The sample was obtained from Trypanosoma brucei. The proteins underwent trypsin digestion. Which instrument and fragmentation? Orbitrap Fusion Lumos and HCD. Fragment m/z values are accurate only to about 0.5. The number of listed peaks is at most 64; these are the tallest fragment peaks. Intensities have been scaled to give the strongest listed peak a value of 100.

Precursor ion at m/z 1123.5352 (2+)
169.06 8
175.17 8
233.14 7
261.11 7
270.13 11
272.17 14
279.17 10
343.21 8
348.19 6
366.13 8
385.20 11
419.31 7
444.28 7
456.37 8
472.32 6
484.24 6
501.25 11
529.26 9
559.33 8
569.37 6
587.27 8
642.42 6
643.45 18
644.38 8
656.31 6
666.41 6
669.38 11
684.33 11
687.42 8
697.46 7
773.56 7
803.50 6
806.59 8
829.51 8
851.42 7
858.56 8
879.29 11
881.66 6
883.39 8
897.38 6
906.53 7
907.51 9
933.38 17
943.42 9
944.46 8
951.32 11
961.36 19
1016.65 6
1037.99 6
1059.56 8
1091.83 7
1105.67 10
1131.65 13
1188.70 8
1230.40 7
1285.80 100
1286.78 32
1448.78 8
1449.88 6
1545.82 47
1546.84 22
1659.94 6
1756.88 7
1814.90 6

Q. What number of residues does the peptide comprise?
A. 22 residues.

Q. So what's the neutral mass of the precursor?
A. Computed: 2245.056 Da. Method: (m/z − 1.00728) × 2.

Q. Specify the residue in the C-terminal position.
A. Arginine, symbol R.

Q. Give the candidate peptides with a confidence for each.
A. DGPYGPNPYPGPGAYTGEIAPR, confident

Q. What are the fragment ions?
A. 175.17 -> y(1), 272.17 -> y(2), 343.21 -> y(3), 456.37 -> y(4), 642.42 -> y(6), 906.53 -> y(8), 1131.65 -> y(11), 1188.70 -> y(12), 1285.80 -> y(13), 643.45 -> y(13)++, 1448.78 -> y(14), 1545.82 -> y(15), 773.56 -> y(15)++, 1659.94 -> y(16), 1756.88 -> y(17), 879.29 -> y(17)++, 907.51 -> y(18)++, 270.13 -> b(3), 587.27 -> b(6), 961.36 -> b(9), 1016.65 -> y(10)-H2O, 472.32 -> b(5)-H2O, 569.37 -> b(6)-H2O, 684.33 -> b(7)-NH3, 943.42 -> b(9)-H2O, 559.33 -> a(6), 933.38 -> a(9), 1286.78 -> y(13) isotope, 1449.88 -> y(14) isotope, 1546.84 -> y(15) isotope

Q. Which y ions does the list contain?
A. y1, y2, y3, y4, y6, y8, y11, y12, y13, y14, y15, y16, y17 and y18.